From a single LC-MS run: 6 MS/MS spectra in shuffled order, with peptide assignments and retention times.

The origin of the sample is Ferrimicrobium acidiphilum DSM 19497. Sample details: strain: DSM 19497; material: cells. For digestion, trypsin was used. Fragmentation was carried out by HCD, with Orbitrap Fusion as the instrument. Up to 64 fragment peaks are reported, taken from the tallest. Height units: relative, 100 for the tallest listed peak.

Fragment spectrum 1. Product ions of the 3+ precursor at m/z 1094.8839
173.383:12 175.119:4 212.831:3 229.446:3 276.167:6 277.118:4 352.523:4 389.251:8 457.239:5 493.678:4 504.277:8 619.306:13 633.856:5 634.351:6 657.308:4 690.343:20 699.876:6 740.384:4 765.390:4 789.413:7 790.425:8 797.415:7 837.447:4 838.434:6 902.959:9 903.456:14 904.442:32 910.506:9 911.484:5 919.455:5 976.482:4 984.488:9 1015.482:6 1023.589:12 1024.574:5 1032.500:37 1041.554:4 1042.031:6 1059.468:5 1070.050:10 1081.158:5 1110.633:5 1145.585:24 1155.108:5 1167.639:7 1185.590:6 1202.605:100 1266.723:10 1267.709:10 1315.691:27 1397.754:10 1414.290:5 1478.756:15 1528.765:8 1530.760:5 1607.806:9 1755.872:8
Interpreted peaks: 175.119 is y1 +R; 276.167 is y2 +T; 389.251 is y3 +I; 504.277 is y4 +D; 619.306 is y5 +D; 690.343 is y6 +A; 789.413 is y7 +V; 904.442 is y8 +D; 1032.500 is y9 +Q; 1145.585 is y10 +L; 1202.605 is y11 +G; 1315.691 is y12 +L; 1478.756 is y13 +Y; 1607.806 is y14 +E; 457.239 is b4; 797.415 is b8; 910.506 is b9 +I; 1023.589 is b10 +L; 1110.633 is b11 +S; 1167.639 is b12 +G; 1266.723 is b13 +V; 633.856 is b13^2; 1397.754 is b14 +M; 838.434 is b16^2 +MF; 902.959 is b17^2 +E; 984.488 is b18^2 +Y; 1015.482 is y9-17; 1185.590 is y11-17; 277.118 is internal FE; 634.351 is b13^2 13C; 903.456 is b17^2 13C
Peptide call: DKVNPGSVILSGVMMFEYLGLQDVADDITR (prob. 0.99)
RT (min): 60.8

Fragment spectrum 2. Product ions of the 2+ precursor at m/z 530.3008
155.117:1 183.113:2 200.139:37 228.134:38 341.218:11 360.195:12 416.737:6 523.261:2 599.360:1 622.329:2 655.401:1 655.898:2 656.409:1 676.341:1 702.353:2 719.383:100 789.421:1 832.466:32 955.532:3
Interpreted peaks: 523.261 is y4; 622.329 is y5 +V; 719.383 is y6 +P; 360.195 is y6^2; 832.466 is y7 +I; 416.737 is y7^2; 228.134 is b2 +NI; 341.218 is b3 +I; 702.353 is y6-17; 200.139 is a2
Peptide call: NIIPVNSFR (prob. 0.99)
RT (min): 30.0

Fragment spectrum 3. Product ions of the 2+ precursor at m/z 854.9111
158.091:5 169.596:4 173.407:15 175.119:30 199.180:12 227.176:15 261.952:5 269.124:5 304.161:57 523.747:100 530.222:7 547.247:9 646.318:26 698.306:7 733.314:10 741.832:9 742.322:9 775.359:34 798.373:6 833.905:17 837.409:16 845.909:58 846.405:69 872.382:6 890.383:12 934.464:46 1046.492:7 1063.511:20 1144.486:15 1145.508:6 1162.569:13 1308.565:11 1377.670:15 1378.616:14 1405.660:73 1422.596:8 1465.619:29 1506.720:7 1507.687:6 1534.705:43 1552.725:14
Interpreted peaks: 175.119 is y1 +R; 304.161 is y2 +E; 547.247 is y5 +GGE; 646.318 is y6 +V; 775.359 is y7 +E; 890.383 is y8 +D; 1046.492 is y9 +R; 523.747 is y9^2; 698.306 is y12^2 +AYD; 741.832 is y13^2 +S; 798.373 is y14^2 +L; 227.176 is b2 +LL; 934.464 is b8; 1063.511 is b9 +E; 1162.569 is b10 +V; 1405.660 is b13 +GGE; 1534.705 is b14 +E; 158.091 is y1-17; 530.222 is y5-17; 872.382 is y8-18; 1144.486 is y10-17; 1465.619 is y13-17; 733.314 is y13-17^2; 199.180 is a2; 1377.670 is a13; 845.909 is precursor-18^2; 846.405 is precursor-17^2
Peptide call: LLSAYDRDEVGGEER (prob. 0.99)
RT (min): 24.5

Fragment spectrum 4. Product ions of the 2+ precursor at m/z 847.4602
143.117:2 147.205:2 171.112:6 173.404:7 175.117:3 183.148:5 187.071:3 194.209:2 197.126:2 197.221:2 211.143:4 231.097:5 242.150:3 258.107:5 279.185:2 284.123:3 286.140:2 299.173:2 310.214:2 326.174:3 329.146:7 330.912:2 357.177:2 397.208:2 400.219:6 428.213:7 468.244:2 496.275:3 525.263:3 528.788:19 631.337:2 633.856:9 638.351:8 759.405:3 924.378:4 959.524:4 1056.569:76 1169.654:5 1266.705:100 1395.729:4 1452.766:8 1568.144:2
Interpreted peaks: 175.117 is y1 +R; 631.337 is y5; 759.405 is y6 +Q; 959.524 is y8 +LS; 1056.569 is y9 +P; 528.788 is y9^2; 1169.654 is y10 +L; 1266.705 is y11 +P; 633.856 is y11^2; 1395.729 is y12 +E; 1452.766 is y13 +G; 171.112 is b2 +VA; 242.150 is b3 +A; 299.173 is b4 +G; 428.213 is b5 +E; 525.263 is b6 +P; 638.351 is b7 +L; 143.117 is a2; 400.219 is a5; 183.148 is internal PL-28; 187.071 is internal GE; 211.143 is internal PL; 258.107 is internal AGE; 284.123 is internal GEP; 329.146 is internal AAGE; 397.208 is internal GEPL
Peptide call: VAAGEPLPLSQDQ[Deamidated]IVR (prob. 0.85); VAAGEPLPLSQ[Deamidated]DQIVR (prob. 0.05)
RT (min): 33.1

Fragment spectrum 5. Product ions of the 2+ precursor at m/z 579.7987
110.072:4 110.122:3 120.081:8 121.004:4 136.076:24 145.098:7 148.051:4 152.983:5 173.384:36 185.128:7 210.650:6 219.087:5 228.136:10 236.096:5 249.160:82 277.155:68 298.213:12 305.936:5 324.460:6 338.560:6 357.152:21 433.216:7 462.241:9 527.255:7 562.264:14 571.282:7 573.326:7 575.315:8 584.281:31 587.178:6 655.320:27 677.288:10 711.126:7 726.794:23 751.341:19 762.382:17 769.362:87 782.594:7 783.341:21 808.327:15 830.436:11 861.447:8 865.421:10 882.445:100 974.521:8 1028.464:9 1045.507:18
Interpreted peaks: 357.152 is y4; 527.255 is y6 +GI; 584.281 is y7 +G; 655.320 is y8 +A; 769.362 is y9 +N; 882.445 is y10 +I; 1045.507 is y11 +Y; 277.155 is b2 +LY; 575.315 is b5 +INA; 751.341 is y9-18; 865.421 is y10-17; 433.216 is y10-17^2; 249.160 is a2; 571.282 is precursor-17^2; 228.136 is internal IN; 110.072 is immonium H; 136.076 is immonium Y
Peptide call: LYINAGGIHGSG (prob. 0.99)
RT (min): 26.7

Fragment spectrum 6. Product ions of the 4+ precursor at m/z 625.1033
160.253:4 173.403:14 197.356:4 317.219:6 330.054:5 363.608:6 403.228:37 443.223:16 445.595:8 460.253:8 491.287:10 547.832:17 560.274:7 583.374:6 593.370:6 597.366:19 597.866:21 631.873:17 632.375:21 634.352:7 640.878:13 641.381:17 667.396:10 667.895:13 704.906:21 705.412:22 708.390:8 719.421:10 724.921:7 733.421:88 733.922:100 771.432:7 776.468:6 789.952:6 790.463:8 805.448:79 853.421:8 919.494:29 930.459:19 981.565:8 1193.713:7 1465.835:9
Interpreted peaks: 317.219 is y3 +AVK; 593.370 is y5 +IY; 708.390 is y6 +D; 805.448 is y7 +P; 403.228 is y7^2; 919.494 is y8 +N; 460.253 is y8^2; 771.432 is b7; 981.565 is b9 +PI; 491.287 is b9^2; 547.832 is b10^2 +L; 1193.713 is b11 +V; 597.366 is b11^2; 640.878 is b12^2 +S; 704.906 is b14^2 +AG; 1465.835 is b15 +G; 733.421 is b15^2; 789.952 is b16^2 +I; 631.873 is b12-18^2; 632.375 is b12-17^2; 667.396 is b13-18^2; 667.895 is b13-17^2; 560.274 is internal PDIYA; 597.866 is b11^2 13C; 641.381 is b12^2 13C; 705.412 is b14^2 13C; 733.922 is b15^2 13C
Peptide call: VVHQLGHPILVSAGGINPDIYAVK (prob. 0.99)
RT (min): 34.5